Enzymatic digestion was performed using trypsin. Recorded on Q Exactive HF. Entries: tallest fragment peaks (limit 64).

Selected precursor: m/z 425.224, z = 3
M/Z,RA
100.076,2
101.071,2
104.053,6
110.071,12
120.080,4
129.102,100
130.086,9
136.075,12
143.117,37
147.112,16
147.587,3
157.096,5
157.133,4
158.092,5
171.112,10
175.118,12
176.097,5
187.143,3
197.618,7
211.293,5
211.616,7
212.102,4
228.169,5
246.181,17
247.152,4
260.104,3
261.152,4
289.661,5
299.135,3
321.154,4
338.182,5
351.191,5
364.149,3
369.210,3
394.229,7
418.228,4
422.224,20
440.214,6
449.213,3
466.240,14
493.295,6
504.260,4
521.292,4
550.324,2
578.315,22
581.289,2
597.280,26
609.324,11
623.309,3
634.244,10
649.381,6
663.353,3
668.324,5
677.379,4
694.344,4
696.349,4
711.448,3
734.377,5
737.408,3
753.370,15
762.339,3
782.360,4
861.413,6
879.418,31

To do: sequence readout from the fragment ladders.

Since the precursor at m/z 425.224 has charge 3+, its neutral mass is 1272.650 Da.

For the y series, read from the C-terminus and start from water plus a proton (19.018):
y1 175.118: +156.100 = R
y2 338.182: +163.064 = Y
y3 466.240: +128.058 = Q
y4 597.280: +131.040 = M
y5 696.349: +99.069 = V
y6 753.370: +57.021 = G
The last y ion falls 520.29 short of MH+, which corresponds to an unresolved gap

b series, read from the N-terminus, beginning at a proton (1.007):
b 351.191: +350.184 = an unresolved gap
b 422.224: +71.033 = A
b 521.292: +99.068 = V
b 578.315: +57.023 = G
b 677.379: +99.064 = V

What the steps support is {350.184}AVGVMQYR; they leave the rest open.

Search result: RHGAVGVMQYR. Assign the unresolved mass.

RHG weighs 350.181, for the gap of 350.184.
Total: 1272.651 Da calculated, 1272.650 Da from the precursor.

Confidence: 99%
Peaks accounted for: 101.071 (imm(Q)) | 104.053 (imm(M)) | 110.071 (imm(H)) | 136.075 (imm(Y)) | 147.587 (b2++) | 158.092 (y1-NH3+) | 175.118 (y1+) | 176.097 (b3++) | 211.616 (b4++) | 261.152 (b5++) | 289.661 (b6++) | 321.154 (y2-NH3+) | 338.182 (y2+) | 351.191 (b3+) | 394.229 (a4+) | 422.224 (b4+) | 449.213 (y3-NH3+) | 466.240 (y3+) | 493.295 (a5+) | 521.292 (b5+) | 550.324 (a6+) | 578.315 (b6+) | 597.280 (y4+) | 677.379 (b7+) | 696.349 (y5+) | 753.370 (y6+)